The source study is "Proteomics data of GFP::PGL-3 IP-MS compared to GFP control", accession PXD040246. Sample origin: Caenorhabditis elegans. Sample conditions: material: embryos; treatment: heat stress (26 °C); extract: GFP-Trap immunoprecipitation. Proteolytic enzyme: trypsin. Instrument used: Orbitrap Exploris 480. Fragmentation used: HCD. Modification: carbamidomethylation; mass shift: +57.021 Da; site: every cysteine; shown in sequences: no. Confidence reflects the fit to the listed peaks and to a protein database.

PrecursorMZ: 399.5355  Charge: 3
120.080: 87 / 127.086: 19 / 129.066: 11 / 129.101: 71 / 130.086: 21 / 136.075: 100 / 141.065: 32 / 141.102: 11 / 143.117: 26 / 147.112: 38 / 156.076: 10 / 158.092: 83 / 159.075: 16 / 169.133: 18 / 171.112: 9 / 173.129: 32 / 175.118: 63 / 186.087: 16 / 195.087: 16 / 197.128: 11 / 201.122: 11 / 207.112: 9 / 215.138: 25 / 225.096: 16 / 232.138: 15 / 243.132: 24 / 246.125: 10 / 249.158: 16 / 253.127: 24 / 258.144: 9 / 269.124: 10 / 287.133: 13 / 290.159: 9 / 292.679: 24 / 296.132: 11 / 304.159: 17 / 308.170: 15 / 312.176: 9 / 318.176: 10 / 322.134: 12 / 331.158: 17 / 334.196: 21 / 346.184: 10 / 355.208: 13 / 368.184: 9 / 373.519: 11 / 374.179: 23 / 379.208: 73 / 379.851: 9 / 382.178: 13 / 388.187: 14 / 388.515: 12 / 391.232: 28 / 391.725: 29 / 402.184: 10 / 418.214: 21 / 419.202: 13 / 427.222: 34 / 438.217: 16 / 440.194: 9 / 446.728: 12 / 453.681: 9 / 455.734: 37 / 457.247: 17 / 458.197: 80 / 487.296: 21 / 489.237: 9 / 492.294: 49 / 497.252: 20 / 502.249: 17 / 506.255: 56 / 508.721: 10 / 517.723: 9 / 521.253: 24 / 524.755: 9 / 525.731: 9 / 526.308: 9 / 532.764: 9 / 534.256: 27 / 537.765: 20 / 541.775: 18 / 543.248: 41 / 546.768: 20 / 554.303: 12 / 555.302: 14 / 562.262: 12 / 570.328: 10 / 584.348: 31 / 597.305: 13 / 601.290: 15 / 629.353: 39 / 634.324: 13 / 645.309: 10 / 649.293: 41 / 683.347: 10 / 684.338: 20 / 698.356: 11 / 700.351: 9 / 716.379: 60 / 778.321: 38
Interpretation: NATGHSHIFGR
Estimated confidence: 0.99
Chemical formula: C51H77N19O15; Precursor mass error: +0.0 ppm; Matched intensity: 33%; Bonds covered: 10 of 10; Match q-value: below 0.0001; Protein: Protein simr-1 (simr-1, O01477); Protein's organism: Caenorhabditis elegans; Order not shown by the fragments: none
Ion assignments: {"imm. F": 120.080, "a2": 158.092, "y1": 175.118, "b2": 186.087, "y2": 232.138, "b3-H2O": 269.124, "b3": 287.133, "TGH internal": 296.132, "y8³⁺": 304.159, "IFG internal": 318.176, "y3": 379.208, "y7-H2O²⁺": 418.214, "y7²⁺": 427.222, "y8-H2O²⁺": 446.728, "y8²⁺": 455.734, "y4": 492.294, "y9-H2O²⁺": 497.252, "y9²⁺": 506.255, "y10-H2O²⁺": 532.764, "y10²⁺": 541.775, "y5": 629.353, "y6": 716.379}